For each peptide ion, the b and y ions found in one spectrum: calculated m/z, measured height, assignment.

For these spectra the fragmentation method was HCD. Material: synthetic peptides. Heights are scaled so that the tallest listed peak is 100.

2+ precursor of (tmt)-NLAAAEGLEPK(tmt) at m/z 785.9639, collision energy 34
m/z 344.21: 25 b1
m/z 376.28: 5 y1
m/z 457.30: 24 b2
m/z 473.33: 100 y2
m/z 528.33: 30 b3
m/z 599.37: 23 b4
m/z 602.37: 11 y3
m/z 670.41: 16 b5
m/z 715.46: 4 y4
m/z 772.48: 18 y5
m/z 799.45: 20 b6
m/z 856.47: 12 b7
m/z 901.52: 9 y6
m/z 969.56: 11 b8
m/z 972.56: 10 y7
m/z 1043.59: 10 y8
m/z 1098.60: 26 b9
m/z 1114.63: 9 y9
m/z 1227.71: 4 y10

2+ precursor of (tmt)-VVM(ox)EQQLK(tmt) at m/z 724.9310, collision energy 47
m/z 329.24: 100 b1
m/z 376.28: 48 y1
m/z 428.31: 41 b2
m/z 489.36: 22 y2
m/z 575.34: 3 b3
m/z 617.42: 11 y3
m/z 704.39: 2 b4
m/z 745.48: 5 y4
m/z 832.44: 1 b5
m/z 874.52: 4 y5

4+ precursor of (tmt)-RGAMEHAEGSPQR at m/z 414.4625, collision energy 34
m/z 175.12: 38 y1
m/z 200.62: 10 y3(2+)
m/z 244.13: 2 y4(2+)
m/z 257.67: 3 b3(2+)
m/z 303.18: 7 y2
m/z 304.50: 24 b6(3+)
m/z 323.19: 9 b4(2+)
m/z 328.17: 3 b7(3+)
m/z 371.19: 2 b8(3+)
m/z 387.71: 100 b5(2+)
m/z 390.20: 6 b9(3+)
m/z 400.23: 25 y3
m/z 419.21: 2 b10(3+)
m/z 456.24: 48 b6(2+)
m/z 487.26: 7 y4
m/z 491.76: 7 b7(2+)
m/z 544.28: 37 y5
m/z 584.79: 4 b9(2+)
m/z 645.37: 2 b4
m/z 673.33: 25 y6
m/z 744.36: 8 y7
m/z 774.41: 17 b5

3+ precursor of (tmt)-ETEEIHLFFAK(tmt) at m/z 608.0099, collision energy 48
m/z 359.21: 14 b1
m/z 376.28: 19 y1
m/z 447.31: 21 y2
m/z 460.26: 11 b2
m/z 484.75: 3 b6(2+)
m/z 589.30: 38 b3
m/z 594.38: 17 y3
m/z 718.35: 100 b4
m/z 741.45: 12 y4
m/z 831.43: 25 b5
m/z 854.53: 4 y5

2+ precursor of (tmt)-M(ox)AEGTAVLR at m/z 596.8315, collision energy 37
m/z 175.12: 100 y1
m/z 288.20: 7 y2
m/z 377.21: 5 b1
m/z 387.27: 3 y3
m/z 448.24: 4 b2
m/z 458.31: 11 y4
m/z 559.36: 4 y5
m/z 577.29: 5 b3
m/z 616.38: 40 y6
m/z 735.35: 12 b5
m/z 745.42: 21 y7
m/z 806.39: 23 b6
m/z 816.46: 62 y8
m/z 905.46: 17 b7
m/z 1018.54: 8 b8

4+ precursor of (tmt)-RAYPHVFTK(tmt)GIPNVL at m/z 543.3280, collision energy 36
m/z 132.10: 13 y1
m/z 231.17: 9 y2
m/z 285.50: 1 b5(3+)
m/z 310.69: 2 b3(2+)
m/z 318.52: 1 b6(3+)
m/z 359.22: 3 b4(2+)
m/z 367.54: 1 b7(3+)
m/z 427.75: 44 b5(2+)
m/z 442.27: 6 y4
m/z 477.28: 27 b6(2+)
m/z 520.31: 16 b9(3+)
m/z 539.32: 88 b10(3+)
m/z 550.81: 9 b7(2+)
m/z 572.00: 1 y13(3+)
m/z 577.02: 100 b11(3+)
m/z 601.34: 2 b8(2+)
m/z 609.38: 3 y9(2+)
m/z 620.37: 50 b3
m/z 647.38: 61 b13(3+)
m/z 680.40: 3 b14(3+)
m/z 808.48: 3 b10(2+)
m/z 854.48: 3 b5
m/z 865.02: 3 b11(2+)
m/z 970.57: 1 b13(2+)

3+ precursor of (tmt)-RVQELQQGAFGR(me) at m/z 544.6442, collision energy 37
m/z 189.13: 37 y1
m/z 193.64: 13 b1(2+)
m/z 232.63: 1 y4(2+)
m/z 243.17: 4 b2(2+)
m/z 246.16: 24 y2
m/z 307.20: 11 b3(2+)
m/z 325.17: 2 y6(2+)
m/z 371.72: 79 b4(2+)
m/z 386.27: 4 b1
m/z 393.22: 25 y3
m/z 428.27: 34 b5(2+)
m/z 464.26: 17 y4
m/z 485.34: 10 b2
m/z 492.30: 65 b6(2+)
m/z 521.28: 100 y5
m/z 556.32: 35 b7(2+)
m/z 584.84: 47 b8(2+)
m/z 613.40: 3 b3
m/z 620.35: 35 b9(2+)
m/z 649.34: 51 y6
m/z 693.89: 8 b10(2+)
m/z 722.40: 9 b11(2+)
m/z 742.44: 15 b4
m/z 777.40: 24 y7
m/z 855.52: 8 b5
m/z 890.48: 10 y8
m/z 983.58: 7 b6
m/z 1019.53: 3 y9
m/z 1147.59: 2 y10
m/z 1239.70: 3 b9
m/z 1246.65: 2 y11